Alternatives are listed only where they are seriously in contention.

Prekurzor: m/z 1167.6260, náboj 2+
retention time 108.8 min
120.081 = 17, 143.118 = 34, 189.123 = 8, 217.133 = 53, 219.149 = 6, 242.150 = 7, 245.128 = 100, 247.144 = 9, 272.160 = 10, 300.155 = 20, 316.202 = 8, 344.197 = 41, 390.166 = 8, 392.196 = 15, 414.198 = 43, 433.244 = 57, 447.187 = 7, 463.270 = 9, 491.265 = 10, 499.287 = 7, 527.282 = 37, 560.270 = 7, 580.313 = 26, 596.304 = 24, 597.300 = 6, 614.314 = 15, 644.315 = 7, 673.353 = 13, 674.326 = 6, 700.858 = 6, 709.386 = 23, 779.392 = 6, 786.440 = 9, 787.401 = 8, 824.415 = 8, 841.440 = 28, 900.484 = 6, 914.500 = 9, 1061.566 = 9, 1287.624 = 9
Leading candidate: (cam)-LENLSLNPYEGLLLQFPFVA (0.40)
Matched peaks: 120.081 [immonium F], 143.118 [a1], 189.123 [y2], 217.133 [int FP-28], 219.149 [int FV-28], 242.150 [int LQ], 245.128 [int FP], 247.144 [int FV], 272.160 [a2], 300.155 [b2], 344.197 [int PFV], 390.166 [int PYE], 392.196 [int FPF], 414.198 [b3], 433.244 [y4], 447.187 [int PYEG], 491.265 [int FPFV], 499.287 [a4], 527.282 [b4], 560.270 [int PYEGL], 580.313 [y5], 596.304 [b5-18], 614.314 [b5], 673.353 [int PYEGLL], 709.386 [b6-18], 824.415 [b7-17], 841.440 [b7], 1287.624 [b11]

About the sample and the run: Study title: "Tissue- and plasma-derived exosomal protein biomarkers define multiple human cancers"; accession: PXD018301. Species listed for the study: Homo sapiens and Mus musculus. Conditions of this sample: strain: 4T1 (breast cancer cell line); material: exosomes from cell culture supernatant; extract: sequential ultracentrifugation, tryptic digest. Proteolysis: trypsin. Fragmentation by HCD.